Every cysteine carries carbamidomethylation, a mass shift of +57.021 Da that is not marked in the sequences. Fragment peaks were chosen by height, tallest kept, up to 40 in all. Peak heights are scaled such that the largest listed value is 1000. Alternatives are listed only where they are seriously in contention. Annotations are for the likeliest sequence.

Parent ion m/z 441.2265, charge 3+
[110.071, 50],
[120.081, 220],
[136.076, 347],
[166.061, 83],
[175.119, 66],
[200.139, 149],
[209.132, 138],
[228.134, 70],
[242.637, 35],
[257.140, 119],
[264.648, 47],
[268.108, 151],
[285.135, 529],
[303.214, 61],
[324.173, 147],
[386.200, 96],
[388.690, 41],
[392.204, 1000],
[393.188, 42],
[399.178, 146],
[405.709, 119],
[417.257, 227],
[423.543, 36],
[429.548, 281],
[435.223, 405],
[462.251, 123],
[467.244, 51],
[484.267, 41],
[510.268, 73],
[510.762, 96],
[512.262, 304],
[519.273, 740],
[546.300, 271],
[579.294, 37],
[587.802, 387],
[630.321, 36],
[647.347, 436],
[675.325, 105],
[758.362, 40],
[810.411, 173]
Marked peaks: [(175.119, "y1"), (303.214, "y2"), (417.257, "y3"), (209.132, "y3^2"), (546.300, "y4"), (647.347, "y5"), (810.411, "y6"), (405.709, "y6^2"), (462.251, "y7^2"), (519.273, "y8^2"), (587.802, "y9^2"), (392.204, "y9^3"), (285.135, "b2"), (399.178, "b3"), (512.262, "b4"), (675.325, "b5"), (388.690, "b6^2"), (264.648, "y4-H2O^2"), (630.321, "y5-NH3"), (510.268, "y8-H2O^2"), (510.762, "y8-NH3^2"), (579.294, "y9-NH3^2"), (758.362, "b6-H2O"), (257.140, "a2"), (484.267, "a4"), (435.223, "prec-H2O^3"), (200.139, "int(NL-CO)"), (228.134, "int(NL)"), (110.071, "immonium H"), (120.081, "immonium F"), (136.076, "immonium Y")]
Call: FHNLYTENKR (confident)
PTMs: none
Mass error: +0.1 ppm
Matched intensity: 88%
Cleavages seen: 9 of 9
Neutral mass: 1320.658 Da
Residues whose order the peaks leave open: none

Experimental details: Experimental condition: run type: standard. Tandem mass spectra were obtained by HCD. Source: synthetic peptides.